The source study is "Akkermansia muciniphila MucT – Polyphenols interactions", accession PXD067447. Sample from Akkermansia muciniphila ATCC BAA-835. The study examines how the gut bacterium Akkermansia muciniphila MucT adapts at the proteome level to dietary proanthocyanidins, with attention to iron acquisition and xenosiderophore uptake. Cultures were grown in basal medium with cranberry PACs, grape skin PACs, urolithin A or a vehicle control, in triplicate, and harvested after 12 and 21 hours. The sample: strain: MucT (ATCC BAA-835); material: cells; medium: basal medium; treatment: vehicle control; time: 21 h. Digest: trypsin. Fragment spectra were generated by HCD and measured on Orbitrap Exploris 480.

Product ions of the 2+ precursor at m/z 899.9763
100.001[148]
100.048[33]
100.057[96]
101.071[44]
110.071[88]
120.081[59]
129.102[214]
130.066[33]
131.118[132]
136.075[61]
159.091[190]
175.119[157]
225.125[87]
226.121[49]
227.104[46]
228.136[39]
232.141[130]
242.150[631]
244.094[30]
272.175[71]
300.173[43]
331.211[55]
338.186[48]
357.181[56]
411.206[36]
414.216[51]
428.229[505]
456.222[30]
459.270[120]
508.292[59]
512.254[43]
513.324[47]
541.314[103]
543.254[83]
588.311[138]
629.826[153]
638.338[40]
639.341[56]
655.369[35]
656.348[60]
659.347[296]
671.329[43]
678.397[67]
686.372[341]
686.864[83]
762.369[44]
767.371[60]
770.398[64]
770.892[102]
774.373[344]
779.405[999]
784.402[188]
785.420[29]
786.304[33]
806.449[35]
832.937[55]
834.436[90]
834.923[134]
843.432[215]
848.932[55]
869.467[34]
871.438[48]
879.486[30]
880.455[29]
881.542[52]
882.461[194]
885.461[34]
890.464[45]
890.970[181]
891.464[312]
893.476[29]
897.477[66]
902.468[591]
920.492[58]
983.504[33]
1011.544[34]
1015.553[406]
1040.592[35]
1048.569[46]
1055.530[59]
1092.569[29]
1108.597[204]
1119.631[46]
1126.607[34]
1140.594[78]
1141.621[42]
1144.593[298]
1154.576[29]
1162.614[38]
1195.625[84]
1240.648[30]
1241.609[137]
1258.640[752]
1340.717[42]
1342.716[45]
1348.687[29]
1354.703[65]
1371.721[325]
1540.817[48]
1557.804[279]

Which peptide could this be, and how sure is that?
LQWLNEIKDAEQVGR (0.99)

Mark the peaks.
101.071 (Q immonium); 159.091 (W immonium); 175.119 (y1); 225.125 (b2-NH3); 228.136 (internal-LN); 232.141 (y2); 242.150 (b2); 244.094 (internal-NE); 272.175 (internal-WL-CO); 300.173 (internal-WL); 331.211 (y3); 411.206 (b3-NH3); 414.216 (internal-WLN); 428.229 (b3); 459.270 (y4); 541.314 (b4); 543.254 (internal-WLNE); 588.311 (y5); 629.826 (y11++); 659.347 (y6); 686.372 (y12++); 767.371 (b6-NH3); 770.398 (y13-H2O++); 770.892 (y13-NH3++); 774.373 (y7); 779.405 (y13++); 784.402 (b6); 834.436 (y14-H2O++); 834.923 (y14-NH3++); 843.432 (y14++); 880.455 (b7-NH3); 890.970 (prec-H2O++); 891.464 (prec-NH3++); 897.477 (b7); 902.468 (y8); 1015.553 (y9); 1140.594 (b9); 1144.593 (y10); 1241.609 (y11-NH3); 1258.640 (y11); 1354.703 (y12-NH3); 1371.721 (y12); 1557.804 (y13)

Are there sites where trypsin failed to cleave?
1 left uncut: after K8.

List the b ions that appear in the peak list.
b2, b3, b4, b6, b7 and b9.

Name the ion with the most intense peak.
The peak at m/z 779.405 comes from y13++, that is, the last 13 residues (WLNEIKDAEQVGR), charge 2+.